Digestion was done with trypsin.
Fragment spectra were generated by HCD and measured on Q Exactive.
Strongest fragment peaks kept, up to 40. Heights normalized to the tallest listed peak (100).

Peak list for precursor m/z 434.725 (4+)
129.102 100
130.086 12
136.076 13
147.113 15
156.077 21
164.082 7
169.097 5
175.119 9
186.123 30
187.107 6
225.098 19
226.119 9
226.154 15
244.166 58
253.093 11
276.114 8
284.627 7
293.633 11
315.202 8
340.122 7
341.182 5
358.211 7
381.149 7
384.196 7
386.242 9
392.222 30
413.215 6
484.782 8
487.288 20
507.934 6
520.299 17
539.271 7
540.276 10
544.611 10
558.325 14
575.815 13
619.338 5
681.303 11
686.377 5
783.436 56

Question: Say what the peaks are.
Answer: 147.113: y1 +K; 244.166: y2 +P; 358.211: y3 +N; 558.325: y5 +SL; 686.377: y6 +Q; 783.436: y7 +P; 392.222: y7(2+); 484.782: y9(2+) +GK; 520.299: y10(2+) +A; 340.122: b3 +SDH; 129.102: y1-H2O; 130.086: y1-NH3; 226.154: y2-H2O; 341.182: y3-NH3; 575.815: y11-NH3(2+); 276.114: b5-H2O(2+); 186.123: internal GK; 225.098: internal DH-CO; 226.119: internal PQ; 253.093: internal DH; 381.149: internal DHQ; 540.276: internal PQSLN

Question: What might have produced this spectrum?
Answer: {"SDHQTQAGKPQSLNPK": "99%"}

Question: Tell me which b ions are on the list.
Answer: b3.

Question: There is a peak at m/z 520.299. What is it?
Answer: What appears at m/z 520.299 is y10(2+), namely the last 10 residues (AGKPQSLNPK), charge 2+.